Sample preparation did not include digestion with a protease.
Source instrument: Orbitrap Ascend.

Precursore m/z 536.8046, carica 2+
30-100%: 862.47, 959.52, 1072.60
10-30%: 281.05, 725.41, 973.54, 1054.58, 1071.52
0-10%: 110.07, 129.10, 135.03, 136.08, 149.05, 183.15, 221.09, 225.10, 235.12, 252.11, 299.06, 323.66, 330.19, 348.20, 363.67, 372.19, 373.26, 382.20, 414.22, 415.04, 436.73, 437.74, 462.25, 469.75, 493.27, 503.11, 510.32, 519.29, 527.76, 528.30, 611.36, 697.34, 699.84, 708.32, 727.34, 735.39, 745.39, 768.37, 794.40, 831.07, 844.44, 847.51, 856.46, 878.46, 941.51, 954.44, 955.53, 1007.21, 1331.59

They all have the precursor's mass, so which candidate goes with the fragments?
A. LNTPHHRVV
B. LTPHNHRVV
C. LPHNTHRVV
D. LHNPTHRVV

Answer C: LPHNTHRVV. Series b and y, matched ions: 5 for A, 5 for B, 10 for C and 7 for D.

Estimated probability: 99%
Peak assignments: Imm-H (110.07), a2 (183.15), internal-PH (235.12), internal-HN (252.11), b3-H2O (330.19), b3 (348.20), y3 (373.26), b4 (462.25), y4 (510.32), precursor-NH3++ (528.30), y5 (611.36), y6 (725.41), b7 (856.46), y7 (862.47), y8-H2O (941.51), b8 (955.53), y8 (959.52), precursor (1072.60)